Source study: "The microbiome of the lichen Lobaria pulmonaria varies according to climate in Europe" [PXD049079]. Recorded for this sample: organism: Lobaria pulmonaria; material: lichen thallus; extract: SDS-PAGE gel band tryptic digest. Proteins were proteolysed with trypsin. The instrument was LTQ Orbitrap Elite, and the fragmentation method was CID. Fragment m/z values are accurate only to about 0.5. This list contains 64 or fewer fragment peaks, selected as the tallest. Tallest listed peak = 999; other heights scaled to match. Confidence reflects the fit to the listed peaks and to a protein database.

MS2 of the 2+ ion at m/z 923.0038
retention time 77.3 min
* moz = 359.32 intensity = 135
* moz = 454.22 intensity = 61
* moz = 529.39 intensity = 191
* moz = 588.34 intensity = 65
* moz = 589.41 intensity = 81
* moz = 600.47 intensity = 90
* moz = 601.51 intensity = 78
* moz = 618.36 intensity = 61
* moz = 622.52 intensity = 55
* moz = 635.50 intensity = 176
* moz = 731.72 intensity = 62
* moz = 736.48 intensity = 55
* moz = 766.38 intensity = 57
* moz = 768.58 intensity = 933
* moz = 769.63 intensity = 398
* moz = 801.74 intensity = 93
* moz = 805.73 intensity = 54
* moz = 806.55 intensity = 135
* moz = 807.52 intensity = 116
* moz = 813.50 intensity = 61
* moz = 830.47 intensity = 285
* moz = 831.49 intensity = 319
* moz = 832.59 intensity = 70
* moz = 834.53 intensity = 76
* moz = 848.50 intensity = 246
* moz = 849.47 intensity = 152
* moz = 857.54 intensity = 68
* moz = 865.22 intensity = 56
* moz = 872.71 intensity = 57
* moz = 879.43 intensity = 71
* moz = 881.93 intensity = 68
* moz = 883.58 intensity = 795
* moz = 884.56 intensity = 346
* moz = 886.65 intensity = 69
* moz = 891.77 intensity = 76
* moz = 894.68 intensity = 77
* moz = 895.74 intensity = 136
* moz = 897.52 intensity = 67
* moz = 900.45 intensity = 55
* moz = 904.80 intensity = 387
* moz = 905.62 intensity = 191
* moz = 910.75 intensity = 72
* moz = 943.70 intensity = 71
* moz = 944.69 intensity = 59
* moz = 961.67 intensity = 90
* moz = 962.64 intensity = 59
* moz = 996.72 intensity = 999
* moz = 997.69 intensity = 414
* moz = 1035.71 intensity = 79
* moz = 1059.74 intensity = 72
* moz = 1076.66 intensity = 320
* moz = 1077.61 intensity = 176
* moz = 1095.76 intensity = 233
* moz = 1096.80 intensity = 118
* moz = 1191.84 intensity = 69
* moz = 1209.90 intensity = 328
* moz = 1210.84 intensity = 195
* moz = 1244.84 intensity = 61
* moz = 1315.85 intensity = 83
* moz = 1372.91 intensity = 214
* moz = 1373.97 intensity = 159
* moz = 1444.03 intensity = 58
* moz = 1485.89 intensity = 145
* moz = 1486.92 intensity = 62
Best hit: EISAAYNVLDPAAGIALR with an M+1 precursor
Certainty: secure, 99%
Lower-ranked matches: none in contention
Modifications: none
Formula: C82H134N22O26
Theoretical neutral mass: 1842.9840 Da
Residues whose order the peaks leave open: E1-I2, S3-A4, P11-A12, G14-I15, A16-R18
Peak annotations:
- 996.72: y10
- 768.58: y8
- 883.58: y9
- 997.69: y10 M+1
- 769.63: y8 M+1
- 884.56: y9 M+1
- 1209.90: y12
- 1076.66: b10
- 831.49: b8-17
- 830.47: b8-18
- 848.50: b8
- 1095.76: y11
- 1372.91: y13
- 1210.84: y12 M+1
- 529.39: y5
- 635.50: b6
- 1077.61: b10 M+1
- 1373.97: y13 M+1
- 849.47: b8 M+1
- 1485.89: b15
- 359.32: y3
- 1096.80: y11 M+1
- 801.74: y16^2
- 961.67: b9
- 600.47: y6
- 1315.85: b13
- 1059.74: b10-17
- 943.70: b9-18
- 832.59: b8-17 M+1
- 1191.84: y12-18
- 1486.92: b15 M+1
- 1244.84: b12
- 454.22: b5-18
- 618.36: b6-17
- 962.64: b9 M+1
- 1444.03: y14